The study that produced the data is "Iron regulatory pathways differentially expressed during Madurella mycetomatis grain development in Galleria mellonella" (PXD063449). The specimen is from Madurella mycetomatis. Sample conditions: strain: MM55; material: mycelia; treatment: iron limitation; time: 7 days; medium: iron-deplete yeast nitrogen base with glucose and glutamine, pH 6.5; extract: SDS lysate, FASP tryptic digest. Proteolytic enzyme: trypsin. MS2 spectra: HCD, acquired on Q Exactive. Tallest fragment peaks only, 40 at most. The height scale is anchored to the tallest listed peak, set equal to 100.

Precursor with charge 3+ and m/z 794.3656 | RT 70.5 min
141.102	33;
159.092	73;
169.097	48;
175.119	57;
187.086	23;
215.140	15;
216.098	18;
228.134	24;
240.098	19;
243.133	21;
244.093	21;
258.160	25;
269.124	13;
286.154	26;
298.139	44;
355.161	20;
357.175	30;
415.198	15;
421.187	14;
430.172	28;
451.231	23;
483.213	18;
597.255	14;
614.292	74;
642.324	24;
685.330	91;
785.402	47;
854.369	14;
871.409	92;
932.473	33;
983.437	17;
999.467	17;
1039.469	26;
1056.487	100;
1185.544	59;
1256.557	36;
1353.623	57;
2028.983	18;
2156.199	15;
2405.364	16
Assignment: VWENLEEQPAEGQWAYFER
Assignment confidence: near certain, 99%
Modified residues: none
Formula: C109H149N27O34
Intensity explained: 75%
Source protein: NADH dehydrogenase [ubiquinone] 1 alpha subcomplex subunit 5 (MMYC01_200979, A0A175WED9)
Position in protein: 223-241
Residues the ladder does not order: V1-W2, N4-L5, E6-Q8, P9-E11, F17-E18
Identified fragments: 141.102 PA-CO internal, 159.092 immonium W, 169.097 PA internal, 175.119 y1, 215.140 LE-CO internal, 216.098 EN-CO internal, 228.134 NL internal, 243.133 LE internal, 244.093 EN internal, 258.160 a2, 286.154 b2, 298.139 PAE internal, 355.161 EQP internal, 357.175 ENL internal, 415.198 b3, 421.187 WAY internal, 430.172 WEN internal, 451.231 y3, 614.292 y4, 642.324 b5, 685.330 y5, 871.409 y6, 999.467 y7, 1039.469 y8-NH3, 1056.487 y8, 1353.623 y11